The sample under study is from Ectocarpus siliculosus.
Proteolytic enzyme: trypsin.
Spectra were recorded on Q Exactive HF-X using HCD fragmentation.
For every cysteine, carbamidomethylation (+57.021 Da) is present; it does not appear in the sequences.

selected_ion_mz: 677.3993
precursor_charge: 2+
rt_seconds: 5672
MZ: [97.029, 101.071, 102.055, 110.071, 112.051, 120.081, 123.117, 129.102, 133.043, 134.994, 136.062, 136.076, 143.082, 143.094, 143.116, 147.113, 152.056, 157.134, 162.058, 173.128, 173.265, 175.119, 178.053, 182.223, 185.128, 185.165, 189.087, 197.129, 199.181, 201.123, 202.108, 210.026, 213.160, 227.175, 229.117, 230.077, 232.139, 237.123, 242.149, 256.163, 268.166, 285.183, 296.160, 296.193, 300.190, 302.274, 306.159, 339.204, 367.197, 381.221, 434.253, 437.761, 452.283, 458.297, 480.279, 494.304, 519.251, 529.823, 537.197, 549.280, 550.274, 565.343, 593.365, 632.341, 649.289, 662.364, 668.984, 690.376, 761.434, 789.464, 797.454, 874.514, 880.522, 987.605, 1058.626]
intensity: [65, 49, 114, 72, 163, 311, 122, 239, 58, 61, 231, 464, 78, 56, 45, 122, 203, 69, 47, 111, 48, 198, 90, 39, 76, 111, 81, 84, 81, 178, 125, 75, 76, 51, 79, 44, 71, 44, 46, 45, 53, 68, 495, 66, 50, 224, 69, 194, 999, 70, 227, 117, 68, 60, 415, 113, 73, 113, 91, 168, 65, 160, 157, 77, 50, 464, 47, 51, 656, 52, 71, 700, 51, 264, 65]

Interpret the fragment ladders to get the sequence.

The precursor at m/z 677.3993, charge 2+, has a neutral mass of 1352.784 Da.

The y series goes from the C-terminus, and its starting value is water plus a proton (19.018):
y1 175.119: +156.101 = R
y2 306.159: +131.040 = M
y3 434.253: +128.094 = K
y4 549.280: +115.027 = D
y5 662.364: +113.084 = L/I
y6 761.434: +99.070 = V
y7 874.514: +113.080 = L/I
y8 987.605: +113.091 = L/I
y9 1058.626: +71.021 = A
Going from the last y ion to the whole peptide (MH+): 295.17 = a gap, not read here

b-ion series, N-terminus onward, starting at 1.007 (a proton):
b? 296.160: +295.153 = a gap, not read here
b? 367.197: +71.037 = A
b? 480.279: +113.082 = L/I
b? 593.365: +113.086 = L/I

These steps get as far as {295.153}ALLVLDKMR, leaving the gaps open. Any L could be I.

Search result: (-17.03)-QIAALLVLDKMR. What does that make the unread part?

Gap 295.153 -> (-17.03)-QIA (295.153)
Total: 1352.785 Da calculated, 1352.784 Da from the precursor.

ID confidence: 99%
Annotation: y1+ at 175.119 | y2+ at 306.159 | y3+ at 434.253 | y4+ at 549.280 | y5+ at 662.364 | y6+ at 761.434 | y6++ at 381.221 | y7+ at 874.514 | y7++ at 437.761 | y8+ at 987.605 | y8++ at 494.304 | y9+ at 1058.626 | y9++ at 529.823 | y10++ at 565.343 | b3+ at 296.160 | b4+ at 367.197 | b5+ at 480.279 | b6+ at 593.365 | a2+ at 197.129 | a3+ at 268.166 | a4+ at 339.204 | a5+ at 452.283 | int(AA) at 143.082 | int(IA-CO) at 157.134 | int(IA) at 185.128 | int(LV-CO) at 185.165 | int(LL-CO) at 199.181 | int(LD-CO) at 201.123 | int(LV) at 213.160 | int(LL) at 227.175 | int(LD) at 229.117 | int(IAA) at 256.163 | Q immonium at 101.071